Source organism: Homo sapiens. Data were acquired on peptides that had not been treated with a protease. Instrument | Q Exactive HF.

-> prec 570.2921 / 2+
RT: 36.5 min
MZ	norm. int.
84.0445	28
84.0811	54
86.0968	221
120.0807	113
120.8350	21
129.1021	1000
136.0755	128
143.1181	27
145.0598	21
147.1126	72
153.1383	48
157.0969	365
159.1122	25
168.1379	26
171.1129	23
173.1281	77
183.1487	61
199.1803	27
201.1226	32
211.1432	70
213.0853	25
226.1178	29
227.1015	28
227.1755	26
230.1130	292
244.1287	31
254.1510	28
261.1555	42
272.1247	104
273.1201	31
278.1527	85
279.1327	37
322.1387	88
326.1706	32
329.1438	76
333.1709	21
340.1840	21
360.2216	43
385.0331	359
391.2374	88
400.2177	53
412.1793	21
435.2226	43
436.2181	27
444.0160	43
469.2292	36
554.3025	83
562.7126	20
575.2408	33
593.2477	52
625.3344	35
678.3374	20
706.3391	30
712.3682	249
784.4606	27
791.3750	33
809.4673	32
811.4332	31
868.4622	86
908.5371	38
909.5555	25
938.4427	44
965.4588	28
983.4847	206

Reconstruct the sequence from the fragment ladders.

A precursor at m/z 570.2921 with charge 2+ means a neutral mass of 1138.570 Da.

Stepping through the y ions from the C-terminus, beginning from water plus a proton (19.018):
y1 147.1126: +128.0948 = K
y2 278.1527: +131.0401 = M
y3 391.2374: +113.0847 = L/I
y4 554.3025: +163.0651 = Y
y5 625.3344: +71.0319 = A
y6 712.3682: +87.0338 = S
y7 811.4332: +99.0650 = V
y8 868.4622: +57.0290 = G
y9 983.4847: +115.0225 = D
Last y ion to whole peptide (MH+): 156.09 = a gap consistent with R, or G + V

The b ions, taken from the N-terminus, build up from a proton (1.007):
b 157.0969: +156.0896 = a gap consistent with R, or G + V
b 272.1247: +115.0278 = D
b 329.1438: +57.0191 = G

Combined: [156.0896 Da]DGVSAYLMK. These steps give only the mass of each gap. Read L as L or I.

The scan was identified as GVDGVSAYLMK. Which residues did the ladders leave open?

156.0896 = GV (calculated 156.090)
Calculated mass 1138.569 Da; observed 1138.570 Da.

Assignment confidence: very high
Marked peaks: y1 at 147.1126 | y2 at 278.1527 | y3 at 391.2374 | y4 at 554.3025 | y5 at 625.3344 | y6 at 712.3682 | y7 at 811.4332 | y8 at 868.4622 | y9 at 983.4847 | b2 at 157.0969 | b3 at 272.1247 | b4 at 329.1438 | y9-H2O at 965.4588 | a2 at 129.1021 | a3 at 244.1287 | int(SAY) at 322.1387 | int(SAYL) at 435.2226 | imm. K-NH3 at 84.0811 | imm. L/I at 86.0968 | imm. Y at 136.0755